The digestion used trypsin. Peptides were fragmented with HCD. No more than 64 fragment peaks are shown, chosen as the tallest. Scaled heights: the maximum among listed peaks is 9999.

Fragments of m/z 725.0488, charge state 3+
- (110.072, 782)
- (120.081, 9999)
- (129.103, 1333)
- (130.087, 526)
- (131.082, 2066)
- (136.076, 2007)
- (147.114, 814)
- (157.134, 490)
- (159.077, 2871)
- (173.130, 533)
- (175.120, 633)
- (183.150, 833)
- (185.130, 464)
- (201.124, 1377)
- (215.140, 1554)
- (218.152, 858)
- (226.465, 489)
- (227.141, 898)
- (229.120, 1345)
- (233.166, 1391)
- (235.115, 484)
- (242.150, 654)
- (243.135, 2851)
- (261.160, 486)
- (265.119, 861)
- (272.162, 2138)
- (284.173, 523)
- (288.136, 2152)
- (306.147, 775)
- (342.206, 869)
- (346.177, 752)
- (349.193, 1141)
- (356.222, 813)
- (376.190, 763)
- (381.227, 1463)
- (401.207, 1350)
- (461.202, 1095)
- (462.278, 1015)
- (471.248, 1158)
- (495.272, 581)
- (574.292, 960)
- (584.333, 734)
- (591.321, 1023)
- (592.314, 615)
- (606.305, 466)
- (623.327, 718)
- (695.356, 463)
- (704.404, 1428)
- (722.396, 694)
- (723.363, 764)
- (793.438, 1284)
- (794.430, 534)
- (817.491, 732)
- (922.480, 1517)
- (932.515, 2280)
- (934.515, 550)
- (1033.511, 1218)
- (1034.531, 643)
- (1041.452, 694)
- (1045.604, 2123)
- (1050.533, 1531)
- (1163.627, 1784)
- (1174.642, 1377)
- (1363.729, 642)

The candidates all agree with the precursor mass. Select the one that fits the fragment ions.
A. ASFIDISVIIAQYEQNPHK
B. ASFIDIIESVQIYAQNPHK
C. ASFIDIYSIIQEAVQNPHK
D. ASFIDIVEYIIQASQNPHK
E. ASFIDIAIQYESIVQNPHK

It's C: ASFIDIYSIIQEAVQNPHK. b and y ions matched to peaks: 8 for A, 8 for B, 14 for C, 8 for D and 9 for E.

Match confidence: very strong, 99%
Identified fragments: 110.07: H immonium, 120.08: F immonium, 129.10: y1-H2O, 130.09: y1-NH3, 131.08: a2, 136.08: Y immonium, 147.11: y1, 159.08: b2, 173.13: int SI-CO, 201.12: int SI, 229.12: int ID, 233.17: int FI-CO, 242.15: int IQ, 261.16: int FI, 284.17: y2, 288.14: b3-H2O, 306.15: b3, 342.21: int IDI, 376.19: int FID, 381.23: y3, 495.27: y4, 606.31: y5-NH3, 623.33: y5, 722.40: y6, 793.44: y7, 922.48: y8, 934.52: y16++, 1033.51: y9-NH3, 1050.53: y9, 1163.63: y10, 1363.73: y12